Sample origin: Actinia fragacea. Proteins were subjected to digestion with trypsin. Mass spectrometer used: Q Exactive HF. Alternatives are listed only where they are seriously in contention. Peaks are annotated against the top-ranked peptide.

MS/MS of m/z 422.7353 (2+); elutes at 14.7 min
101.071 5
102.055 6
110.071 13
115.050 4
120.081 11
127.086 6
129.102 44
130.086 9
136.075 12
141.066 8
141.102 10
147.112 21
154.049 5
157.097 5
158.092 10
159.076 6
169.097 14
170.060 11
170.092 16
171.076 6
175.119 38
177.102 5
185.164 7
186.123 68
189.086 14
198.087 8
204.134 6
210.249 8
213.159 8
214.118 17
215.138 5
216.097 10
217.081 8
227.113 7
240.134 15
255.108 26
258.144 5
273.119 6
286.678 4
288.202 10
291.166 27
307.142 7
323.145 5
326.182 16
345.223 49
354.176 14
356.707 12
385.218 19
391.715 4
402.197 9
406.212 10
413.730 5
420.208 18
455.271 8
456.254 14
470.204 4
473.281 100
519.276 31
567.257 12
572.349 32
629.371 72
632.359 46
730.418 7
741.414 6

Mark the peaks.
101.071 Imm-Q, 115.050 b2, 129.102 internal GV-CO, 141.066 internal GT-H2O, 157.097 internal GV, 158.092 y1-NH3, 159.076 internal GT, 175.119 y1, 198.087 b3-H2O, 216.097 b3, 240.134 internal TGV-H2O, 255.108 b4-H2O, 258.144 internal TGV, 273.119 b4, 286.678 y5++, 288.202 y2, 345.223 y3, 354.176 b5-H2O, 356.707 y7-H2O++, 385.218 y8-H2O++, 413.730 precursor-H2O++, 455.271 y4-H2O, 456.254 y4-NH3, 473.281 y4, 572.349 y5, 629.371 y6, 730.418 y7

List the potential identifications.
1) GGTGVQGIR, probability 99%

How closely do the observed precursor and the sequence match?
We calculate m/z 422.7354, so the error is -0.3 ppm.

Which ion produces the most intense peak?
m/z 473.281 = y4; the last 4 residues (QGIR), charge 1+.

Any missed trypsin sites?
No missed sites.

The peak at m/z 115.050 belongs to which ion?
That peak, m/z 115.050, is b2: the first 2 residues (GG), charge 1+.